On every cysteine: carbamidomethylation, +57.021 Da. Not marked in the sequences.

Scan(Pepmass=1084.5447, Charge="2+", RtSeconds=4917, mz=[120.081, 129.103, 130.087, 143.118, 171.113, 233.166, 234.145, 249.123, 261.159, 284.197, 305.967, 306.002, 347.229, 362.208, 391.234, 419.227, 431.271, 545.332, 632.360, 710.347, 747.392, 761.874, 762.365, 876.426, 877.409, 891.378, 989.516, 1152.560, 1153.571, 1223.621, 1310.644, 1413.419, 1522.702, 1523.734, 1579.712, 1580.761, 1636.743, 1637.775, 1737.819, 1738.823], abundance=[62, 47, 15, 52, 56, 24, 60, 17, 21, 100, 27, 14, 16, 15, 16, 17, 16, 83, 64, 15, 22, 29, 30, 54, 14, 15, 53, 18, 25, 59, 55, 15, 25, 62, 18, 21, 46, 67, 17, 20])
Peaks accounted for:
- y2 +SK, 234.145
- y3 +I, 347.229
- y5 +PT, 545.332
- y6 +S, 632.360
- y7 +D, 747.392
- y8 +E, 876.426
- y9 +L, 989.516
- y10 +Y, 1152.560
- y11 +A, 1223.621
- y12 +S, 1310.644
- y14 +PN(deam), 1522.702
- y14²⁺, 761.874
- y16 +GG, 1636.743
- y17 +T, 1737.819
- b2 +GI, 171.113
- b3 +I, 284.197
- b4 +F, 431.271
- y1-H2O, 129.103
- y1-NH3, 130.087
- a2, 143.118
- int(IF-CO), 233.166
- int(FT), 249.123
- int(IF), 261.159
- int(IFT), 362.208
- int(IFTG), 419.227
- imm. F, 120.081
- y10 M+1, 1153.571
- y17 M+1, 1738.823
Best hit: GIIFTGGPN(deam)SAYLEDSPTISK
Conf.: 0.95
Not ruled out: nothing close
Chemical formula: C97H150N22O34 | Monoisotopic mass: 2167.0685 Da | From protein: GMP synthase [glutamine-hydrolyzing] (guaA, Q18CT8)

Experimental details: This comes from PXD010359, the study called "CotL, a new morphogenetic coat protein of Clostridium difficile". Origin (species): Clostridioides difficile 630. Spore protein pellets in 8 M urea/100 mM NH4HCO3, sonicated, reduced (TCEP), alkylated (iodoacetamide), digested with Lys-C then trypsin, C18 desalted; nLC-1000 coupled to Q Exactive HF, DDA. Conditions of this sample: strain: 630; material: spores; extract: total spore proteins, urea 8 M. Proteins were cut into peptides with trypsin. Fragment spectra were generated by HCD and measured on Q Exactive HF.